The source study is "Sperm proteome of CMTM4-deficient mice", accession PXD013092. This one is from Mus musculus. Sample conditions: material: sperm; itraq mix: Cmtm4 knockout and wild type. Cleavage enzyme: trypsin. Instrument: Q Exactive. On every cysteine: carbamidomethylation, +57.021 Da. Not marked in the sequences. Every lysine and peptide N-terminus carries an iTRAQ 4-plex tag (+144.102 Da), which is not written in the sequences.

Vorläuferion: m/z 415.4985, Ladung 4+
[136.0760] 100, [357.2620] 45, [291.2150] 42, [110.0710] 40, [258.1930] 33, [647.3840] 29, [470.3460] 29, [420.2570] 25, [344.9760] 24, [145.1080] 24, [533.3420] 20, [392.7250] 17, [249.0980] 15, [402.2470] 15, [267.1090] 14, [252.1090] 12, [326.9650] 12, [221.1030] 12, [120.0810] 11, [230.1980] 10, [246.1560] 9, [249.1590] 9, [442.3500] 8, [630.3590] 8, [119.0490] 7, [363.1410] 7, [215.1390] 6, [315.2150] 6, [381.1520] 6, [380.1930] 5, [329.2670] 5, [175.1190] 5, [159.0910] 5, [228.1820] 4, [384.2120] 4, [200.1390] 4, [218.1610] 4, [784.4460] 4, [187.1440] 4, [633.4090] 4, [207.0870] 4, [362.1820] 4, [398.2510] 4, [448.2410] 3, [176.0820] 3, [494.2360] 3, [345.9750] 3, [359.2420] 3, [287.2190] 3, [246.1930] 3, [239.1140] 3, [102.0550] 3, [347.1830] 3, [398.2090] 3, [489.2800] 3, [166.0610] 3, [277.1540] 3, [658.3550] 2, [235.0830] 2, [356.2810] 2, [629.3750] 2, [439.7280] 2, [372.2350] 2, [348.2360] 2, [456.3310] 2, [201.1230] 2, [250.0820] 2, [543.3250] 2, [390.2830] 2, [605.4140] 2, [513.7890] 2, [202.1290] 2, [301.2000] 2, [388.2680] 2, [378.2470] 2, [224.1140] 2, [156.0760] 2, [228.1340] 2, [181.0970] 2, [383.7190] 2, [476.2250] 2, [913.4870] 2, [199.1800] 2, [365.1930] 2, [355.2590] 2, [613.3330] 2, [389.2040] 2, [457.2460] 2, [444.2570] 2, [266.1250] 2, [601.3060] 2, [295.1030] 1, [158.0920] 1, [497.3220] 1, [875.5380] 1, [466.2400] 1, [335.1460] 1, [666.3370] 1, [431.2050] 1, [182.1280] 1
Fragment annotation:
ion	m/z
y1	291.2150
y2	420.2570
y3	533.3420
y4	647.3840
y5	784.4460
y5^2+	392.7250
y6	913.4870
y6^2+	457.2460
y7^2+	513.7890
b1	258.1930
b2	357.2620
b3	470.3460
b4	633.4090
b6	875.5380
y2-H2O	402.2470
y4-H2O	629.3750
y4-NH3	630.3590
y5-H2O^2+	383.7190
y5-NH3^2+	384.2120
y6-H2O^2+	448.2410
a1	230.1980
a2	329.2670
a3	442.3500
a4	605.4140
internal-NL-CO	200.1390
internal-HN-CO	224.1140
internal-NL	228.1340
internal-EH-CO	239.1140
internal-EH-H2O	249.0980
internal-LY-CO	249.1590
internal-HN	252.1090
internal-EH	267.1090
internal-LY	277.1540
internal-LEH-H2O	362.1820
internal-EHN-H2O	363.1410
internal-HNL	365.1930
internal-LEH	380.1930
internal-EHN	381.1520
internal-LEHN	494.2360
immonium E	102.0550
immonium H	110.0710
immonium Y	136.0760
tag ion	145.1080
Suggested sequence: LVLYLEHNLEK - 0.99
Modified residues: only the fixed ones | Theoretical neutral mass: 1657.9647 Da | Bonds covered: 10 of 10 | Source protein: Prosaposin (Psap, Q61207) | Location: 448-458 | Protein's organism: Mus musculus | Observed mass: 1657.965 Da | Residues the ladder does not order: none